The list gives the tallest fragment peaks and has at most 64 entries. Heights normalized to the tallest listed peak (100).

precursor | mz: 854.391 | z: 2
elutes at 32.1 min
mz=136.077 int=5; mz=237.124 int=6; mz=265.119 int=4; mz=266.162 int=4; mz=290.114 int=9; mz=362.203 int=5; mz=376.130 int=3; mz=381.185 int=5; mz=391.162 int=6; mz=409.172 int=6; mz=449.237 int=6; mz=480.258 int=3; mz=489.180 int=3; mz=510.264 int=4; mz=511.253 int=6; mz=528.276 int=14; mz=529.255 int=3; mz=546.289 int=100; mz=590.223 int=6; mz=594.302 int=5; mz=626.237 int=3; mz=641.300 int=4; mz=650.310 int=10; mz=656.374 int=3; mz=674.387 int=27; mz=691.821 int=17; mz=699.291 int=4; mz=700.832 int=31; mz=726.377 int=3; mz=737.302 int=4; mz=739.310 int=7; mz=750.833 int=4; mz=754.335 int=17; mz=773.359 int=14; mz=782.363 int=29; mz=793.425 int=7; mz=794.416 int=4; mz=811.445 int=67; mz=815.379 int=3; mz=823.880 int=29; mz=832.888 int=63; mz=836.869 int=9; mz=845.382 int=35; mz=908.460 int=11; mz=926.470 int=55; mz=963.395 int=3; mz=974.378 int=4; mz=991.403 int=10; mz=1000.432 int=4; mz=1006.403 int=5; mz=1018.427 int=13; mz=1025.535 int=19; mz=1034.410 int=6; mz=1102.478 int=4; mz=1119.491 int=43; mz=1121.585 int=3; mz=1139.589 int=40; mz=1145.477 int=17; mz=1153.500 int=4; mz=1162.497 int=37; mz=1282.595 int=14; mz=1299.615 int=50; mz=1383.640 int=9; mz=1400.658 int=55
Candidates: {"(carb)-TYTC(cam)NVDHKPSNTK": 0.85}
Elemental formula: C70H110N22O26S
Share of listed intensity explained: 75%
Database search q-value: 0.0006
Observed mass: 1706.767 Da
Explained peaks: 362.203: y3; 449.237: y4; 546.289: y5; 674.387: y6; 811.445: y7; 926.470: y8; 1025.535: y9; 1139.589: y10; 1299.615: y11; 650.310: y11 2+; 1400.658: y12; 700.832: y12 2+; 782.363: y13 2+; 409.172: b3; 1034.410: b8; 1162.497: b9; 528.276: y5-H2O; 529.255: y5-NH3; 656.374: y6-H2O; 793.425: y7-H2O; 794.416: y7-NH3; 908.460: y8-H2O; 1121.585: y10-H2O; 1282.595: y11-NH3; 641.300: y11-H2O 2+; 1383.640: y12-NH3; 691.821: y12-H2O 2+; 773.359: y13-H2O 2+; 290.114: b2-H2O; 391.162: b3-H2O; 1145.477: b9-NH3; 1006.403: a8; 845.382: precursor-H2O 2+; 237.124: YT-CO internal; 265.119: YT internal; 266.162: HK internal; 376.130: TC(cam)N internal; 381.185: DHK internal; 480.258: VDHK internal; 489.180: C(cam)NVD internal; 136.077: imm. Y

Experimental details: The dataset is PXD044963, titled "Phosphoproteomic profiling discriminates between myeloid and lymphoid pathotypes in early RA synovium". Source organism: Homo sapiens. The sample: material: synovial tissue biopsy; clinical group: rheumatoid arthritis, myeloid pathotype; treatment: none (treatment-naive); extract: total proteome. Protease for the digest: trypsin. MS instrument: Q Exactive.